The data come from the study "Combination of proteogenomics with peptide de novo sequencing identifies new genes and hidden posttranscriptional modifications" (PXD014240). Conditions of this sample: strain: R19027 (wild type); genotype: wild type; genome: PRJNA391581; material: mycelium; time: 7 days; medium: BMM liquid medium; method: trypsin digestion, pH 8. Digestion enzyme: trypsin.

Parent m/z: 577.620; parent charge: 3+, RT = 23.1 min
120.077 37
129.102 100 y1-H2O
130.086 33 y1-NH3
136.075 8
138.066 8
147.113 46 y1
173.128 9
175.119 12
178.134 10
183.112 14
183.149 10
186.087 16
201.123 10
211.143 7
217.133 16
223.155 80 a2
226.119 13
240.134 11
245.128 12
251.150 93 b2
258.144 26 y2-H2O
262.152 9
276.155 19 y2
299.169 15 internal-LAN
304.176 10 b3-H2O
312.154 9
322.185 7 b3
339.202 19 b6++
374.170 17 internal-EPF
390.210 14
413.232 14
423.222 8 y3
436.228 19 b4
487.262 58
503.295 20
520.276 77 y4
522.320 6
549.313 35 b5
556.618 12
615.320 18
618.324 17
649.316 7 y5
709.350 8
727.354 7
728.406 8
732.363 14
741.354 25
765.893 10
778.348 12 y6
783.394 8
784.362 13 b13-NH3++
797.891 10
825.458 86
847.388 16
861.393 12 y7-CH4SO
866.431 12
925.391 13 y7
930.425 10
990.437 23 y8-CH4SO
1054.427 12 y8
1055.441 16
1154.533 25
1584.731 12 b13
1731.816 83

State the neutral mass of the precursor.
The value is 1729.838 Da, the product of (m/z − 1.00728) and 3.

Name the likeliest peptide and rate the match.
1. HLANLKEM(+15.99)EEPFEK	0.99

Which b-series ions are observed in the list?
b2, b3, b4, b5, b6 and b13.

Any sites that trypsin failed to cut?
1: after K6.